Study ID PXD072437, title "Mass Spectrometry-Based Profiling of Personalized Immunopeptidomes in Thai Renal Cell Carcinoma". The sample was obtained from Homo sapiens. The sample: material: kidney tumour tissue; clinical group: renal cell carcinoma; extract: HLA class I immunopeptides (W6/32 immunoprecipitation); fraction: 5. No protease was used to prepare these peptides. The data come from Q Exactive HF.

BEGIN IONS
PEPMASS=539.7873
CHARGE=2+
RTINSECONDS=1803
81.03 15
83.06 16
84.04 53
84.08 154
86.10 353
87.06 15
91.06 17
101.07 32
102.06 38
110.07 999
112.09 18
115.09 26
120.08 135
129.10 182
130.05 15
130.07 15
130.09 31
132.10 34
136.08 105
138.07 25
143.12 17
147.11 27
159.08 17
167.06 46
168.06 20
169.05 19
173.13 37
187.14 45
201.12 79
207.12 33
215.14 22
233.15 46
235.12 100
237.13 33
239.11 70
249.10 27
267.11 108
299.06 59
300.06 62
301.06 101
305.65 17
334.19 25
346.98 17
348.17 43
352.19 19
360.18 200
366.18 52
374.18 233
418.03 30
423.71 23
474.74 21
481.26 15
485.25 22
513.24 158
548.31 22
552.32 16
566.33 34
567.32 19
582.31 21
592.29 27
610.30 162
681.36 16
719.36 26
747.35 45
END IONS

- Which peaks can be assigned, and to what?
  {"84.04": "immonium E-H2O", "86.10": "immonium L/I", "102.06": "immonium E", "110.07": "immonium H", "120.08": "immonium F", "132.10": "y1", "173.13": "int VT-CO", "201.12": "int VT", "207.12": "int PH-CO", "215.14": "y2-H2O", "233.15": "y2", "235.12": "int PH", "237.13": "int HV", "239.11": "a2", "249.10": "b2-H2O", "267.11": "b2", "305.65": "b5^2", "334.19": "int PHV", "348.17": "b3-H2O", "366.18": "b3", "374.18": "b6^2", "423.71": "b7^2", "481.26": "int VFPH", "485.25": "a4", "513.24": "b4", "548.31": "y5-H2O", "566.33": "y5", "582.31": "a5", "592.29": "b5-H2O", "610.30": "b5", "719.36": "a6", "747.35": "b6"}

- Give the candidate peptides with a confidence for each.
  1) HEVFPHVTL (confident, 99%)

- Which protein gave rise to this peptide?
  Ubiquitin-associated and SH3 domain-containing protein A (UBASH3A, P57075), residues 105 to 113.

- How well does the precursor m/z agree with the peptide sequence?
  Since the calculated m/z is 539.7876, the error works out to -0.6 ppm.

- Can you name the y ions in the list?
  y1, y2 and y5.

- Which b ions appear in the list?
  b2, b3, b4, b5, b6 and b7.